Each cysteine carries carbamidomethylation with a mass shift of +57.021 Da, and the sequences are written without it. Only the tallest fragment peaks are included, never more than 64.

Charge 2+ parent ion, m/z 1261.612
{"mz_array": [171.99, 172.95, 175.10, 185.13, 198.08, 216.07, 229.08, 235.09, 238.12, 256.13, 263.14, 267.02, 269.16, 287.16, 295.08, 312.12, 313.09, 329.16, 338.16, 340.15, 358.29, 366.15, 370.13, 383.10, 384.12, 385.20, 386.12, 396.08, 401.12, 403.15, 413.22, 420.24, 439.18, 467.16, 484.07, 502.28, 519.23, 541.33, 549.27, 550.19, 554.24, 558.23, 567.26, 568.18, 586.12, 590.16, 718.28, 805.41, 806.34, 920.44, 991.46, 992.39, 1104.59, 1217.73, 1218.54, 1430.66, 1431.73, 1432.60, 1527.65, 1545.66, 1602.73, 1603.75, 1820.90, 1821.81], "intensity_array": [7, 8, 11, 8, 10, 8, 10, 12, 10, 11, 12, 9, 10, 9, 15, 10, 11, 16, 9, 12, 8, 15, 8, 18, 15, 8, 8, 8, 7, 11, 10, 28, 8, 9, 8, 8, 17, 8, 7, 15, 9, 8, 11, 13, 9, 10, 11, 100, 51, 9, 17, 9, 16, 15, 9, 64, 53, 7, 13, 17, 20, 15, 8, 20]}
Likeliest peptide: NGGTATTVSMGN(+0.98)GGVLLADSGAAVSGTR 0.95
Modified residues: deamidation on N12
Calculated mass: 2521.2078 Da
Backbone bonds with an ion: 15 of 27
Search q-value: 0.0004
Stretches of unproven order: N1-G2, T4-A5, T6-V8, S9-G11, G13-V15, A18-D19, G21-A22, S25-T27
Annotated peaks: y9+ = 805.41 | y16+ = 1430.66 | y16+ isotope = 1431.73 | y9+ isotope = 806.34 | y4+ = 420.24 | b18+ or y18+ = 1602.73 | b5-H2O+ = 383.10 | y17+ = 1545.66 | y11+ = 991.46 | y5+ = 519.23 | y12+ = 1104.59 | y13+ = 1217.73 | y1+ = 175.10 | y4-NH3+ = 403.15 | b4-NH3+ = 313.09 | y8+ = 718.28 | y6+ = 590.16 | b3+ = 229.08 | b4-H2O+ = 312.12 | y13+ isotope = 1218.54 | y10+ or b10+ = 920.44 | b7-NH3+ = 586.12 | y11+ isotope = 992.39 | y20+ = 1820.90 | b6-H2O+ = 484.07 | b5+ = 401.12 | b2+ = 171.99

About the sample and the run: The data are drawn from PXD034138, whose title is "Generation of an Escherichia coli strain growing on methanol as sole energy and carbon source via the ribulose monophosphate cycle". Source species: Escherichia coli. Sample conditions: material: cells. Peptides were generated by digestion with trypsin. The instrument in this experiment was Orbitrap Fusion Lumos. Fragment masses are of low resolution, good to about 0.5 m/z.